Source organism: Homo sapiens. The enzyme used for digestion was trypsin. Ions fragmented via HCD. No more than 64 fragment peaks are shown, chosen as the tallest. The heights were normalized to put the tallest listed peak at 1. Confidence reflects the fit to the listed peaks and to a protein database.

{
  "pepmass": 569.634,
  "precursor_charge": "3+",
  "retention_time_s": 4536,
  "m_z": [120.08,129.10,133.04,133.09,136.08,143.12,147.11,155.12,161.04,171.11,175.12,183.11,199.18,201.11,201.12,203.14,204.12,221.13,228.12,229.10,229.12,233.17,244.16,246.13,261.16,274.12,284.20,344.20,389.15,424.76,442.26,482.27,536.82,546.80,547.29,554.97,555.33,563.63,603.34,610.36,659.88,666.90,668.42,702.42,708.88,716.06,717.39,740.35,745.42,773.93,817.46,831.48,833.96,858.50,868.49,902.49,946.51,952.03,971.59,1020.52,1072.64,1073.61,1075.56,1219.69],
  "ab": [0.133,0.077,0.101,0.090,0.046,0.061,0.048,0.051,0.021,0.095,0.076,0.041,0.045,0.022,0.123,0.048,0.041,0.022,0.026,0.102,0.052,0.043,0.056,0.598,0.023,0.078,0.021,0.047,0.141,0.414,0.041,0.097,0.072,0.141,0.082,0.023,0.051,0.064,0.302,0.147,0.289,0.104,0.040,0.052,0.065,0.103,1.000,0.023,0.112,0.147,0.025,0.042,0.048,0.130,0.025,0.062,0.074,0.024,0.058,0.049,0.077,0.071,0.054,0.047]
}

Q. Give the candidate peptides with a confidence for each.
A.
  C[Carbamidomethyl]LDILEDYLIQRR - 99%

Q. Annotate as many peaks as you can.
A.
* 133.04 = a1
* 136.08 = Y immonium
* 175.12 = y1
* 201.12 = internal LD-28
* 229.12 = internal LD
* 246.13 = a2
* 274.12 = b2
* 389.15 = b3
* 424.76 = y6^2
* 442.26 = y3-17
* 482.27 = y7^2
* 546.80 = y8^2
* 555.33 = y4-17
* 563.63 = p-18^3
* 603.34 = y9^2
* 659.88 = y10^2
* 668.42 = y5-17
* 708.88 = y11-17^2
* 717.39 = y11^2
* 773.93 = y12^2
* 831.48 = y6-17
* 946.51 = y7-17
* 1075.56 = y8-17